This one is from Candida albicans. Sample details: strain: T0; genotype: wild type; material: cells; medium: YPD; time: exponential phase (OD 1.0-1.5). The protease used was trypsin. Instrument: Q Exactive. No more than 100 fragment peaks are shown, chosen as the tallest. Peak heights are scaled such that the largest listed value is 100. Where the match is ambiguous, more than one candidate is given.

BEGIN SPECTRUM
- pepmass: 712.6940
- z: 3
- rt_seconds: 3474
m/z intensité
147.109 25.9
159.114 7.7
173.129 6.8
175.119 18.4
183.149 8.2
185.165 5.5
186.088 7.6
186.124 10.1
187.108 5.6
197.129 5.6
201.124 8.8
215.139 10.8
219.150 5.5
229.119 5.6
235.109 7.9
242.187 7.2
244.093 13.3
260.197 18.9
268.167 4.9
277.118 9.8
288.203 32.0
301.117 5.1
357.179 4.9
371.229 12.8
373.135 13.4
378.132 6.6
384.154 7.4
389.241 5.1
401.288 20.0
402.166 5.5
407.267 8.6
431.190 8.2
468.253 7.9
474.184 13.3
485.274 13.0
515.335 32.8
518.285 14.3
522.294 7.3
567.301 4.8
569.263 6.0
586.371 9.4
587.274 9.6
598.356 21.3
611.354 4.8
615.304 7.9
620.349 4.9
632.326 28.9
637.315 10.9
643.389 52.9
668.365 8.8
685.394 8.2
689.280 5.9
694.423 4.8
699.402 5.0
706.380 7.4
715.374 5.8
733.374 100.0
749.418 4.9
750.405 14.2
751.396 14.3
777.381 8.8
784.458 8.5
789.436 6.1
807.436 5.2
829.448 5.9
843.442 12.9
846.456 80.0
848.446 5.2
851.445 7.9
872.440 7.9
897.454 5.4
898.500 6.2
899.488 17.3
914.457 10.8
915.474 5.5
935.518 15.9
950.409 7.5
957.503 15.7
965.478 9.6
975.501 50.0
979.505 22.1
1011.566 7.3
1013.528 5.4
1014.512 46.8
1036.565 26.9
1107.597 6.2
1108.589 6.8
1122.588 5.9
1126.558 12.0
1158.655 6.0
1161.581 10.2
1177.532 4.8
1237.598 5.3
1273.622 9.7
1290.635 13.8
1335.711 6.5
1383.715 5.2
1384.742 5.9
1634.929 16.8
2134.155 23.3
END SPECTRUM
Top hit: LKENLSVDDFELTNEEIK
Est. probability: 99%
Lower-ranked matches: nothing close
PTMs: none
Bonds covered: 15 of 17
Protein: 2-dehydropantolactone reductase (CAALFM_C306860CA, Q5ADM5)
Location: 246-263
Stretches of unproven order: L1-K2, I17-K18
Interpreted peaks: b2 (242.19); y2 (260.20); int(ENL) (357.18); b3 (371.23); int(NEE) (373.14); int(DDF) (378.13); y3 (389.24); int(TNEE) (474.18); b4 (485.27); y4 (518.29); b5 (598.36); y5-NH3 (615.30); y5 (632.33); b6-NH3 (668.37); b6 (685.39); y6 (733.37); b7 (784.46); y7 (846.46); b8 (899.49); y8 (975.50); b9 (1014.51); b10 (1161.58); y10 (1237.60); b11 (1290.64)